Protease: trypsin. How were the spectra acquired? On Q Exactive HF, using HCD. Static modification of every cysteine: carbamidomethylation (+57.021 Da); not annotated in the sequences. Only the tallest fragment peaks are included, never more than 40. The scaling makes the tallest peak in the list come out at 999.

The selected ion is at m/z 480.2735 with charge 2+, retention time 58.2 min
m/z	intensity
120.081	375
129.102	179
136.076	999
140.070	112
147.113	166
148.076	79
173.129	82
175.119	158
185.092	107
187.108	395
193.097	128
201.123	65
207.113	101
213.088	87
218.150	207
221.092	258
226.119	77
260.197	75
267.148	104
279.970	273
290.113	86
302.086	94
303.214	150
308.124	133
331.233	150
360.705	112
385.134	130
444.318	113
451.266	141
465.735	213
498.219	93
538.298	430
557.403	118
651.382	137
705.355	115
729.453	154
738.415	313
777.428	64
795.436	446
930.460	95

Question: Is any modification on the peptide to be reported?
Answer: No modification to report.

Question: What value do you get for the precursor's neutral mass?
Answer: That works out to 958.532 Da: (m/z − 1.00728) × 2.

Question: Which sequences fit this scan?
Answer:
- ETGDLLIAK [0.99]

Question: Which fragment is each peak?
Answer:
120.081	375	?
129.102	179	y1-18
136.076	999	?
140.070	112	?
147.113	166	y1
148.076	79	?
173.129	82	?
175.119	158	?
185.092	107	?
187.108	395	?
193.097	128	?
201.123	65	y2-17
207.113	101	?
213.088	87	b2-18
218.150	207	y2
221.092	258	?
226.119	77	?
260.197	75	?
267.148	104	?
279.970	273	?
290.113	86	?
302.086	94	?
303.214	150	?
308.124	133	?
331.233	150	y3
360.705	112	?
385.134	130	b4-18
444.318	113	y4
451.266	141	?
465.735	213	?
498.219	93	b5-18
538.298	430	?
557.403	118	y5
651.382	137	?
705.355	115	?
729.453	154	y7
738.415	313	?
777.428	64	?
795.436	446	?
930.460	95	?
Another precursor seems to contribute: YGSLSYIR [z=2] - 175.119: y1, 221.092: b2, 308.124: b3, 451.266: y3, 538.298: y4, 651.382: y5, 738.415: y6, 795.436: y7